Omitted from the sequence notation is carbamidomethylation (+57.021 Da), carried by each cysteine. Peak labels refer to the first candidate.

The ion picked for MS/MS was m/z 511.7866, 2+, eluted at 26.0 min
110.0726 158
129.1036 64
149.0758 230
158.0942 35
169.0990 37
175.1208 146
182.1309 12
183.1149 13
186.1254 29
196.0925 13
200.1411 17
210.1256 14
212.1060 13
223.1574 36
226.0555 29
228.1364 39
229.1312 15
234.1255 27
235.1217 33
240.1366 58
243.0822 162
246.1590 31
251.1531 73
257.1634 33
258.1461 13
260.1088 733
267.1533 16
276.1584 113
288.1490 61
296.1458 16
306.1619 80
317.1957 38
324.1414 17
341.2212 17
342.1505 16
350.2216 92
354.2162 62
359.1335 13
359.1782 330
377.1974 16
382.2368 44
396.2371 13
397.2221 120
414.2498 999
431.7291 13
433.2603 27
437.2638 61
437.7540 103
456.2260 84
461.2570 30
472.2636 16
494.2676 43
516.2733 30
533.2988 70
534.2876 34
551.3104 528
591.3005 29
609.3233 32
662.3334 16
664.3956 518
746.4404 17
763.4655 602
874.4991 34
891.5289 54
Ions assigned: y4+ at 414.2498 | b2+ at 260.1088 | y7+ at 763.4655 | y5+ at 551.3104 | y6+ at 664.3956 | b3+ at 359.1782 | b2-NH3+ at 243.0822 | immonium H at 110.0726 | y1+ at 175.1208 | y4-NH3+ at 397.2221 | y5++ at 276.1584 | y8-NH3++ at 437.7540 | internal VLH at 350.2216 | internal HPA at 306.1619 | internal LH at 251.1531 | internal PAA at 240.1366 | y8+ at 891.5289 | y7++ at 382.2368 | internal QV at 228.1364 | y3+ at 317.1957 | internal PA at 169.0990 | internal LH-CO at 223.1574 | y1-NH3+ at 158.0942 | y5-NH3+ at 534.2876 | y8-NH3+ at 874.4991 | internal HP at 235.1217 | b5+ at 609.3233 | y2+ at 246.1590 | y7-NH3+ at 746.4404 | internal QV-CO at 200.1411 | internal QVL at 341.2212 | internal HPAA at 377.1974 | b3-NH3+ at 342.1505 | b4+ at 472.2636 | y2-NH3+ at 229.1312 | y4-H2O+ at 396.2371
Proposed peptides:
#1 MQVLHPAAR | 99%
Modifications: none
Chemical formula: C44H75N15O11S
Theoretical neutral mass: 1021.5491 Da
Matched intensity: 83%
Source protein: T-complex protein 1 subunit delta (CCT4, P50991)
Location: 81-89
Order not shown by the fragments: none

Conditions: Material from Homo sapiens was analysed. Spectra were acquired by HCD fragmentation.